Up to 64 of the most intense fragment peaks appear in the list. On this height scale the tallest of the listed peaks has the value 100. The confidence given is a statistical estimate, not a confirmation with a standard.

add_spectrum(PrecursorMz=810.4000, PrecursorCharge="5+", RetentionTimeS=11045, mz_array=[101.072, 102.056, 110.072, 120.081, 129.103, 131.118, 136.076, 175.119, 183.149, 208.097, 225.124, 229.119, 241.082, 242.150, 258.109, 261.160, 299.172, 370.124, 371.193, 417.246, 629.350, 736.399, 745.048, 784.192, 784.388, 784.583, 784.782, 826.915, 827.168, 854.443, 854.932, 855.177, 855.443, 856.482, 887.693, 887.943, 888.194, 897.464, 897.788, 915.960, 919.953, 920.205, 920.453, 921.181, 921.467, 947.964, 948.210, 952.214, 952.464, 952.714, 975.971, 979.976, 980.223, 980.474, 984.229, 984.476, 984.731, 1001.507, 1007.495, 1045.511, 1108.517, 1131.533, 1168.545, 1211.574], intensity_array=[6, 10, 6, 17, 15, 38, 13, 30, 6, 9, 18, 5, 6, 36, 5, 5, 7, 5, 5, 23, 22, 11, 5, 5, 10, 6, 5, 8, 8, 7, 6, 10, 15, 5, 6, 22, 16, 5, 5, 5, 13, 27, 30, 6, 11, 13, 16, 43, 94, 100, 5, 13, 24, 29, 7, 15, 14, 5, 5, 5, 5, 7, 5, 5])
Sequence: LQEEMLQREEAEN[Deamidated]TLQSFRQDVDNASLARLDLER 30%; LQEEMLQ[Deamidated]REEAENTLQSFRQDVDNASLARLDLER 20%; LQEEMLQREEAENTLQSFRQ[Deamidated]DVDNASLARLDLER 20%; LQEEMLQREEAENTLQ[Deamidated]SFRQDVDNASLARLDLER 15%
Neutral mass: 4046.964 Da
Peak assignments (first sequence):
- imm(Q), 101.072
- imm(E), 102.056
- imm(F), 120.081
- y1, 175.119
- b2-17, 225.124
- b2, 242.150
- b3, 371.193
- y3, 417.246
- y11^2, 629.350
- y13^2, 736.399
- y19^3, 745.048
- y23^3, 897.788
- y24^3, 921.467
- y26^3, 1007.495

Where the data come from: The sample under study is from Homo sapiens. Conditions of this sample: material: peripheral blood mononuclear cells; treatment: untreated control; extract: nuclear proteins; method: Q Exactive LC-MS/MS. Proteins were cut into peptides with trypsin. Peptide fragmentation: HCD.